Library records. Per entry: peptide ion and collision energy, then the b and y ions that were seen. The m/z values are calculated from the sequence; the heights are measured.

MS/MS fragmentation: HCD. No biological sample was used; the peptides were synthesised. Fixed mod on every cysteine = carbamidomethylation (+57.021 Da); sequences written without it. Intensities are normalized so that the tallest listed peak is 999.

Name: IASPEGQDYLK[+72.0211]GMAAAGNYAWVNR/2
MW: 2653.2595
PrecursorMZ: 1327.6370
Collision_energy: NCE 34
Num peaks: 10
175.119 999 y1
289.162 287 y2
388.230 177 y3
574.310 162 y4
645.347 168 y5
808.410 262 y6
979.474 229 y8
1121.549 289 y10
1192.586 224 y11
1380.648 568 y13

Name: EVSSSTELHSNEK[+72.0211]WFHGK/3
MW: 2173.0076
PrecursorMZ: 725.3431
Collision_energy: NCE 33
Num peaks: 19
147.113 538 y1
204.134 452 y2
229.118 404 b2
341.193 686 y3
488.262 372 y4
671.320 484 y10++
674.341 446 y5
727.862 161 y11++
792.384 350 y12++
842.908 327 y13++
874.457 205 y6
886.424 659 y14++
929.940 558 y15++
973.456 999 y16++
1003.500 126 y7
1117.542 312 y8
1204.575 916 y9
1341.633 576 y10
1454.718 113 y11

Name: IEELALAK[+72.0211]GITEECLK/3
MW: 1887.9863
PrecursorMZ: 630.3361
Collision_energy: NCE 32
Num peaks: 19
147.113 671 y1
243.134 999 b2
260.197 135 y2
372.177 588 b3
446.726 102 y7++
470.771 129 b8++
475.237 36 y8++
485.261 145 b4
499.282 56 b9++
549.270 31 y4
555.824 25 b10++
556.298 410 b5
610.813 51 y10++
669.382 293 b6
740.419 244 b7
823.937 18 y14++
892.444 82 y7
949.466 396 y8
997.556 121 b9

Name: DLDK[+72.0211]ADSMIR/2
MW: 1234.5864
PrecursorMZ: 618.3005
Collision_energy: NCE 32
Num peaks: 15
175.119 358 y1
229.118 627 b2
288.203 226 y2
344.145 138 b3
419.243 113 y3
446.731 108 y7++
504.245 147 y8++
506.276 426 y4
531.245 9 b9++
544.261 154 b4
615.298 106 b5
621.302 691 y5
692.340 999 y6
892.456 368 y7
1007.483 649 y8

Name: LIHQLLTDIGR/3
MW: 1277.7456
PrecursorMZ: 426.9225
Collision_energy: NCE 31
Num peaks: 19
175.119 194 y1
182.621 16 b3++
227.175 28 b2
232.140 420 y2
246.650 41 b4++
345.224 759 y3
364.234 143 b3
394.237 3 y7++
410.258 66 b7++
460.251 601 y4
467.771 7 b8++
492.293 493 b4
526.796 25 y9++
561.299 999 y5
605.377 577 b5
674.383 116 y6
718.461 123 b6
787.467 7 y7
915.526 16 y8

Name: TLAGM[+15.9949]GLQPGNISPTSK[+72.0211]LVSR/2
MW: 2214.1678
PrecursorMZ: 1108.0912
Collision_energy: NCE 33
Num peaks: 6
175.119 221 y1
474.303 85 y4
959.552 107 y8
1046.584 235 y9
1427.785 999 y13
1555.844 143 y14

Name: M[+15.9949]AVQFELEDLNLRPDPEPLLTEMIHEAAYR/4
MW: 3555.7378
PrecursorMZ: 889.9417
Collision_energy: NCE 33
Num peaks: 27
175.119 999 y1
219.080 682 b2
318.148 806 b3
373.683 222 y6++
409.219 74 y3
446.207 54 b4
480.257 133 y4
609.299 232 y5
610.790 78 y10++
713.362 131 y18+++
746.358 505 y6
772.401 218 y13++
859.442 180 y7
885.448 174 y15++
990.483 308 y8
991.488 166 y17++
1037.853 78 y26+++
1069.539 669 y18++
1119.525 174 y9
1220.573 493 y10
1239.644 163 y21++
1333.657 184 y11
1361.679 190 y23++
1418.221 99 y24++
1482.742 77 y25++
1543.794 101 y13
1769.889 150 y15

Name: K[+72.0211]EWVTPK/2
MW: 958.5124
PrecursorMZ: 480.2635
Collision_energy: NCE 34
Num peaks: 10
147.113 290 y1
244.166 999 y2
330.166 412 b2
345.213 453 y3
444.282 99 y4
516.245 345 b3
615.314 67 b4
630.361 477 y5
716.361 33 b5
759.404 268 y6

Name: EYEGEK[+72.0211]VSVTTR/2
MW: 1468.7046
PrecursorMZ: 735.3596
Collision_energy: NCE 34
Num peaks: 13
175.119 342 y1
276.167 72 y2
293.113 175 b2
377.214 248 y3
422.156 26 b3
476.283 142 y4
479.177 22 b4
563.315 999 y5
662.383 625 y6
862.499 535 y7
991.542 152 y8
1048.563 759 y9
1177.606 427 y10

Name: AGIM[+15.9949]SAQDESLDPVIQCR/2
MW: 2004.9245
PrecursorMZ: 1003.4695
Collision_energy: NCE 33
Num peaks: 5
175.119 999 y1
242.150 650 b3
389.185 361 b4
790.340 351 b8
1119.499 308 b11

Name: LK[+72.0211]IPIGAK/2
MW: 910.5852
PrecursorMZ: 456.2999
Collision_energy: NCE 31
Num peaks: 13
147.113 314 y1
218.150 111 y2
275.171 240 y3
314.207 999 b2
388.255 64 y4
399.758 75 y7++
427.292 165 b3
485.308 999 y5
524.344 15 b4
598.392 864 y6
694.450 3 b6
765.487 11 b7
798.508 295 y7

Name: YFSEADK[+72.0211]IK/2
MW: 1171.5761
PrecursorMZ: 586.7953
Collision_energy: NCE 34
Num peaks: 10
147.113 999 y1
260.197 212 y2
311.139 123 b2
398.171 47 b3
460.313 203 y3
575.340 139 y4
646.377 190 y5
775.420 113 y6
862.452 848 y7
1009.520 181 y8

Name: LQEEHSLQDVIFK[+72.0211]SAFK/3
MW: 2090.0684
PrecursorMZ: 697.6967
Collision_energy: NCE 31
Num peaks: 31
147.113 904 y1
183.113 40 y3++
242.150 558 b2
294.181 233 y2
326.687 32 y5++
365.218 152 y3
371.193 95 b3
400.221 326 y6++
419.209 102 b7++
452.250 442 y4
456.763 28 y7++
500.235 121 b4
540.751 372 b9++
590.286 165 b10++
637.294 97 b5
652.366 409 y5
684.382 24 y11++
720.362 38 b12++
724.326 220 b6
799.435 999 y6
837.410 130 b7
860.949 22 y14++
912.519 803 y7
925.470 37 y15++
965.469 159 b8
1011.587 85 y8
1080.496 631 b9
1126.614 109 y9
1179.564 283 b10
1292.648 31 b11
1454.789 8 y12